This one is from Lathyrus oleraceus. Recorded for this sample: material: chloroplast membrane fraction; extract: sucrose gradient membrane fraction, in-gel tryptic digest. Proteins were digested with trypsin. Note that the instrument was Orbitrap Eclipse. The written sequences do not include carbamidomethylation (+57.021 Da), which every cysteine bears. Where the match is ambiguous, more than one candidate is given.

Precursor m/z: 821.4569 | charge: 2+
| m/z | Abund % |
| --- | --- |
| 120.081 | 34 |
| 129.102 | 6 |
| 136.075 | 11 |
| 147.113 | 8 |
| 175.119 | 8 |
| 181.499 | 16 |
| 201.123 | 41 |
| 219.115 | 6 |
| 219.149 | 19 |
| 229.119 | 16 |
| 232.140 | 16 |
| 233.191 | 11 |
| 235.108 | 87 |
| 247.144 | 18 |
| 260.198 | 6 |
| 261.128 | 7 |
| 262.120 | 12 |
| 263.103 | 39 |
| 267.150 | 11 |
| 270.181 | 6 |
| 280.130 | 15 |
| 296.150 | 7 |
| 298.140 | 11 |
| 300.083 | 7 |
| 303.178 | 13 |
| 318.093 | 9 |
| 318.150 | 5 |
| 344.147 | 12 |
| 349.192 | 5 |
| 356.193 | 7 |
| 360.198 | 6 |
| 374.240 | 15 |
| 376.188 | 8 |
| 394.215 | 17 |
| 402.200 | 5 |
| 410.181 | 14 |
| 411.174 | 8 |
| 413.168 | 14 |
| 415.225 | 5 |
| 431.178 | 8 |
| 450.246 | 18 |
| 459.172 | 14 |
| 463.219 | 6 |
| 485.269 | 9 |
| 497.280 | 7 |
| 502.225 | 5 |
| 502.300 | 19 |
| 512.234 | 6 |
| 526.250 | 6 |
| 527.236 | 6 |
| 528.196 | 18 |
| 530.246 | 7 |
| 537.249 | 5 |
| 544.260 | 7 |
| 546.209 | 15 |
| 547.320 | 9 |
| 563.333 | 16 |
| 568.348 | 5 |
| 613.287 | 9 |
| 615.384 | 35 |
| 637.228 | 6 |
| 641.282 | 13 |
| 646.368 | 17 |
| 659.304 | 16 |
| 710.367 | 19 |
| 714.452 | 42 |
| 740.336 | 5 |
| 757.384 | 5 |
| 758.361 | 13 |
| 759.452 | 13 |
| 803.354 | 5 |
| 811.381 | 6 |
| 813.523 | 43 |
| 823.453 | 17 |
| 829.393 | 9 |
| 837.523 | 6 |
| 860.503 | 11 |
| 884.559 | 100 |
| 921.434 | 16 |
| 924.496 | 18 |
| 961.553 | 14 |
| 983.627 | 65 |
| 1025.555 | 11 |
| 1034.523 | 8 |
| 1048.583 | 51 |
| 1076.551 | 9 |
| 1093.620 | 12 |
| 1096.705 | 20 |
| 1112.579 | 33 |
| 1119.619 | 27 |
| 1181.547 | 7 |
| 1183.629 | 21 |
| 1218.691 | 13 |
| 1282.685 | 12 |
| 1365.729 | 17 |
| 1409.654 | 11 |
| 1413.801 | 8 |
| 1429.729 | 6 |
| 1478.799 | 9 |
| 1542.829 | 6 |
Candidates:
1. DLDDSLVAVVIQNLK, 0.99
Modified residues: none | Molecular formula: C72H124N18O25 | Monoisotopic mass: 1640.8985 Da | Precursor mass error: +0.5 ppm | Backbone bonds with an ion: 13 of 14 | Protein's organism: Pisum sativum | Observed mass: 1640.899 Da | Stretches of unproven order: D1-L2
Fragment matches:
* 147.113 = y(1)
* 260.198 = y(2)
* 374.240 = y(3)
* 502.300 = y(4)
* 615.384 = y(5)
* 714.452 = y(6)
* 813.523 = y(7)
* 884.559 = y(8)
* 983.627 = y(9)
* 1096.705 = y(10)
* 1413.801 = y(13)
* 229.119 = b(2)
* 344.147 = b(3)
* 459.172 = b(4)
* 546.209 = b(5)
* 758.361 = b(7)
* 829.393 = b(8)
* 129.102 = y(1)-H2O
* 485.269 = y(4)-NH3
* 528.196 = b(5)-H2O
* 641.282 = b(6)-H2O
* 811.381 = b(8)-H2O
* 201.123 = a(2)
* 431.178 = a(4)
* 270.181 = int VAV
* 300.083 = int DDS-H2O
* 318.093 = int DDS
* 356.193 = int IQN